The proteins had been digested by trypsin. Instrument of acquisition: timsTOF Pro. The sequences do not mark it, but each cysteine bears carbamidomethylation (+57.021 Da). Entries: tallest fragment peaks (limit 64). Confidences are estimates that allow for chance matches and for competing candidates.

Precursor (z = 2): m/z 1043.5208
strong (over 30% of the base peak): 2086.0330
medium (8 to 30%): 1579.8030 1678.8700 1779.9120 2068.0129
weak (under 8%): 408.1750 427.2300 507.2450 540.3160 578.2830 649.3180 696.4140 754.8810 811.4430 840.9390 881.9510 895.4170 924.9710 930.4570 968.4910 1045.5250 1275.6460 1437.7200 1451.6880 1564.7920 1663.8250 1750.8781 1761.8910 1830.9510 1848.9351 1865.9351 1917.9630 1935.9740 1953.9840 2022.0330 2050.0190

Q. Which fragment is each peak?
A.
408.1750  y4
507.2450  y5
578.2830  y6
649.3180  y7
895.4170  y9
427.2300  b4
540.3160  b5
696.4140  b7
811.4430  b8
1437.7200  b14
754.8810  b15^2
1579.8030  b16
1678.8700  b17
1779.9120  b18
1953.9840  b20
1761.8910  b18-H2O
881.9510  b18-NH3^2
1848.9351  b19-H2O
924.9710  b19-H2O^2
1935.9740  b20-H2O
968.4910  b20-H2O^2
2086.0330  prec

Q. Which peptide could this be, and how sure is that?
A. LNAQIGVDTHAAM(+15.99)VAAVTSSN 0.99